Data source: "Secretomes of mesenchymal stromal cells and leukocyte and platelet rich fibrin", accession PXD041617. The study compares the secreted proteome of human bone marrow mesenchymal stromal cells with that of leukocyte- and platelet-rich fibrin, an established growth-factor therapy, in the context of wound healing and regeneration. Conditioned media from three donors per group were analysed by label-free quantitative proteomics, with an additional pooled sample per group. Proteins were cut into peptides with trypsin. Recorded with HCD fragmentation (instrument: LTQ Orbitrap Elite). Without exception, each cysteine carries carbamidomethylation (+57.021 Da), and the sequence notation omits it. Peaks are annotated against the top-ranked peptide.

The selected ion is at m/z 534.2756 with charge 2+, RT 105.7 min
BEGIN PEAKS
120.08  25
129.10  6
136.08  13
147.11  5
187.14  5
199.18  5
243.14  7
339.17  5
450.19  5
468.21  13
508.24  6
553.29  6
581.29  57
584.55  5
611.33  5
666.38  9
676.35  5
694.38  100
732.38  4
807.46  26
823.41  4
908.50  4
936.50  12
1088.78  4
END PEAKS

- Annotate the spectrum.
  147.11 -> y1 +K | 581.29 -> y5 | 694.38 -> y6 +L | 807.46 -> y7 +I | 936.50 -> y8 +E | 129.10 -> y1-H2O

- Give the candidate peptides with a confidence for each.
  MEILM[Oxidation]TVSK
Confidence: 0.95

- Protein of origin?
  Ubiquitin carboxyl-terminal hydrolase 12 (USP12, O75317), residues 1 to 9.

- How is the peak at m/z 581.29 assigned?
  The peak at m/z 581.29 comes from y5, that is, the last 5 residues (MTVSK), charge 1+.